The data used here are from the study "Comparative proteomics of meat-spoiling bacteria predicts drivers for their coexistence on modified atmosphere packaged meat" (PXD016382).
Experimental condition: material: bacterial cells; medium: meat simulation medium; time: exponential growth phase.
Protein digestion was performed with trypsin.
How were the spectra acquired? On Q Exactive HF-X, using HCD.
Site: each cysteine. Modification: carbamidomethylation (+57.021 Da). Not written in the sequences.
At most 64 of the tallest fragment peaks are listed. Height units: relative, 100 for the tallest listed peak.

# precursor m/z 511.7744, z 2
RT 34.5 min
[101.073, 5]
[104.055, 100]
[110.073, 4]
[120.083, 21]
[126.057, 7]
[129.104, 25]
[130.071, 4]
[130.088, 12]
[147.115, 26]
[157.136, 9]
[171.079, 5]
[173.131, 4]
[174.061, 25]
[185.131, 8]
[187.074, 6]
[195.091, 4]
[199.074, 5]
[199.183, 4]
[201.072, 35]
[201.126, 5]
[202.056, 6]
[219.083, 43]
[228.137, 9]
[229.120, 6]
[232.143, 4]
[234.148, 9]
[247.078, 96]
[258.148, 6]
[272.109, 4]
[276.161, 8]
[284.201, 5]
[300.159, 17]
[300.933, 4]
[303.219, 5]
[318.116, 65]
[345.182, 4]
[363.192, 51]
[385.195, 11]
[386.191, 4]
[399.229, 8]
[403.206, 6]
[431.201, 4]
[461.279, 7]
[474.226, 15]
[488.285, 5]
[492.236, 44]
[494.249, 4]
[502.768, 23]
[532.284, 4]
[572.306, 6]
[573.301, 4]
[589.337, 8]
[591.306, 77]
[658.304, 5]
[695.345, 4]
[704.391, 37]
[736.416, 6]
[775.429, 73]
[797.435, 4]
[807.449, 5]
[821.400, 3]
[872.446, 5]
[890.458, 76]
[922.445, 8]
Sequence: QSAFQNLSK (confidence 0.90)
PTMs: none
Calculated monoisotopic mass: 1021.5193 Da
Precursor mass error: +14.6 ppm
Share of listed intensity explained: 15%
Bonds covered: 6 of 8
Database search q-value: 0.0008
Measured neutral mass: 1021.534 Da
Identified fragments: 147.115 [y1+] | 129.104 [y1-H2O+] | 502.768 [precursor-H2O++] | 120.083 [immonium F] | 130.088 [y1-NH3+] | 234.148 [y2+] | 589.337 [y5+] | 461.279 [y4+] | 736.416 [y6+] | 572.306 [y5-NH3+] | 807.449 [y7+] | 658.304 [b6-H2O+] | 199.074 [b2-NH3+] | 101.073 [a1+]
Apparently also in the isolation window: MDALVESEK (2+, m/z 511.25): 247.078 [b2+] | 276.161 [y2+] | 318.116 [b3+] | 363.192 [y3+] | 431.201 [b4+] | 492.236 [y4+] | 591.306 [y5+] | 704.391 [y6+] | 775.429 [y7+] | 890.458 [y8+]